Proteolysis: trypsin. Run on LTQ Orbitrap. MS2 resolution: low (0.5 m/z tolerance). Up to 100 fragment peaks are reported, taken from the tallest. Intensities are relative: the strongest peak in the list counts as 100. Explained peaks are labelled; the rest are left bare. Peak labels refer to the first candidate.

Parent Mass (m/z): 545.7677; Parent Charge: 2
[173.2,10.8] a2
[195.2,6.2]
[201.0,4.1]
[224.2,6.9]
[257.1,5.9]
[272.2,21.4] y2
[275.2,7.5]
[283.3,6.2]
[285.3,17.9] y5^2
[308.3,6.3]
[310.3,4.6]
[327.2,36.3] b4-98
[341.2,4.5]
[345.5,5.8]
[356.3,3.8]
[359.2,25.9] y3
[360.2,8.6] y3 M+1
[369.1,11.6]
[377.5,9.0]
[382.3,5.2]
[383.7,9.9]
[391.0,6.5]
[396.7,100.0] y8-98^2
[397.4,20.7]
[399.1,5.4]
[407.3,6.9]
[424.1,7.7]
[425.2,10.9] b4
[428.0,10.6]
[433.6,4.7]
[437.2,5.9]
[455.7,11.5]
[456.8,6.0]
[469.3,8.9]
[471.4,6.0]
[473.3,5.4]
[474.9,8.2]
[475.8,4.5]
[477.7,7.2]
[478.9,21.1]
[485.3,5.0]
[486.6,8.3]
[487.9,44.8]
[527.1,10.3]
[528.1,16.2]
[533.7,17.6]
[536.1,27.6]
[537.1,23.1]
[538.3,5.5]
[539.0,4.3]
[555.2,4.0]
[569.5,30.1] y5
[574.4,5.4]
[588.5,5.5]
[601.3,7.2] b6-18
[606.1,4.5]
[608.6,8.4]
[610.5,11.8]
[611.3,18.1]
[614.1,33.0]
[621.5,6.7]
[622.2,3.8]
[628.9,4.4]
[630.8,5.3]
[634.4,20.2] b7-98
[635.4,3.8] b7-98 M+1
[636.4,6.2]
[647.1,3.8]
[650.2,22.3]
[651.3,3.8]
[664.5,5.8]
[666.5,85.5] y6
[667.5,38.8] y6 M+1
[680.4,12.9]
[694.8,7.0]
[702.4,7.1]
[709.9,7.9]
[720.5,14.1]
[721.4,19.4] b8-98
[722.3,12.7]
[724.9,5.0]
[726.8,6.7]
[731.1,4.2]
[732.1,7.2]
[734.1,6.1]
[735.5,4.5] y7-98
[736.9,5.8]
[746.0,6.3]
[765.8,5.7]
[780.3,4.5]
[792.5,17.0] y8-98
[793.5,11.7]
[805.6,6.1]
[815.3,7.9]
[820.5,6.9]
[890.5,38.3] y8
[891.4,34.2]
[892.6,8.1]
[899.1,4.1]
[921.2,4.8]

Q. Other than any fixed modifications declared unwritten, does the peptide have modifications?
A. Yes, it bears phosphorylation on S4.

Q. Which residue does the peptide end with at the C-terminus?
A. Arginine, symbol R.

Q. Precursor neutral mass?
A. The value is 1089.521 Da, the product of (m/z − 1.00728) and 2.

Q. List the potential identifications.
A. SLGS(ph)PPLSPR
Assignment confidence: secure
Other contenders: none in contention

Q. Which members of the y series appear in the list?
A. y2, y3, y5, y6 and y8.